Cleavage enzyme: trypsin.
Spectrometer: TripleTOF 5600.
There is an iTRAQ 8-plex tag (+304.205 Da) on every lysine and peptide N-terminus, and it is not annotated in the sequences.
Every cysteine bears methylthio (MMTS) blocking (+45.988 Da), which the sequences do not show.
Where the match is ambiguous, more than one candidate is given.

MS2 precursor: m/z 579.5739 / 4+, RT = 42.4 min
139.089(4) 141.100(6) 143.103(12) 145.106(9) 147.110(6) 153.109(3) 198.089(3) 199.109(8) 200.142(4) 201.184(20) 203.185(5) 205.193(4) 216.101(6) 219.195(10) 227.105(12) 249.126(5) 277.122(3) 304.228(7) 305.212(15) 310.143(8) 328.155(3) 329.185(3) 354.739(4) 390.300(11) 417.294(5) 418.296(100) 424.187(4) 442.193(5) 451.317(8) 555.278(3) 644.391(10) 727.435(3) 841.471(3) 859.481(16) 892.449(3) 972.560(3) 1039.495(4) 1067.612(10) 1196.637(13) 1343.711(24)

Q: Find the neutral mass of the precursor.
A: Evaluating 4 × (m/z − 1.00728) gives 2314.266 Da.

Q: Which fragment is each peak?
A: {"y1+": 451.317, "y3++": 354.739, "y7+": 1196.637, "y8+": 1343.711, "b1+": 418.296, "b3+": 644.391, "b5+": 859.481, "b6+": 972.560, "y12-NH3++": 892.449, "b4-H2O+": 727.435, "b5-H2O+": 841.471, "a1+": 390.300, "int(PE-CO)": 199.109, "int(PE)": 227.105, "int(PETN)": 442.193, "int(PETNL)": 555.278, "whole tag": 305.212}

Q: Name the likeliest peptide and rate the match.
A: LPETNLFETEETRK
Match confidence: firm, 99%
Close rivals: nothing close

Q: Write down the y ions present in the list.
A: y1, y3, y7 and y8.

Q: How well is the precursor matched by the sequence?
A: Expected m/z 579.5730; deviation +1.5 ppm.

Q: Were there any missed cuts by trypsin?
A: The peptide has 1, after R13.